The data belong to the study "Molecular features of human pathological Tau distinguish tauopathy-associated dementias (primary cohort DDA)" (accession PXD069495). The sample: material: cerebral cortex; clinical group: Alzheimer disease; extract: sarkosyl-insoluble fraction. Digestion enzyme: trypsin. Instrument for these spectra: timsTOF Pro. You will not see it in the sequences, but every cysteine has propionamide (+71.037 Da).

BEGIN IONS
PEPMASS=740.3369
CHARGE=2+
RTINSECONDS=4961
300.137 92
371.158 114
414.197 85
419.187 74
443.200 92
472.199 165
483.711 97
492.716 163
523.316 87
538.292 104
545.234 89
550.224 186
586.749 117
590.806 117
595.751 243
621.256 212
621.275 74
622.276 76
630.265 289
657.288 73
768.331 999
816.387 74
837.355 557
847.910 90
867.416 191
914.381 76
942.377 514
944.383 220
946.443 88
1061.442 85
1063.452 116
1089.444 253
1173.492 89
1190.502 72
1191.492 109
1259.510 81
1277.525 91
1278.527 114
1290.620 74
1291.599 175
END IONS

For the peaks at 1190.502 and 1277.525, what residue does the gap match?
It works out to 87.023, which fits serine (S) (residue mass 87.032).

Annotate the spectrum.
y5 at 538.292, b4 at 550.224, b5 +A at 621.256, b6 +F at 768.331, b7 +C at 942.377, b8 +F at 1089.444, b8 2+ at 545.234, b9 +T at 1190.502, b9 2+ at 595.751, b10 +S at 1277.525, b9-H2O 2+ at 586.749, b10-H2O at 1259.510, b10-H2O 2+ at 630.265, a7 at 914.381, b10 M+1 at 1278.527

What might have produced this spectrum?
DRYDAFCFTSAL
Confidence: 0.99

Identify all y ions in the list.
y5.

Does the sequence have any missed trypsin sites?
1, located after R2.

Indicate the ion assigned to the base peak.
Ion b6 is the peak at m/z 768.331: the first 6 residues (DRYDAF), charge 1+.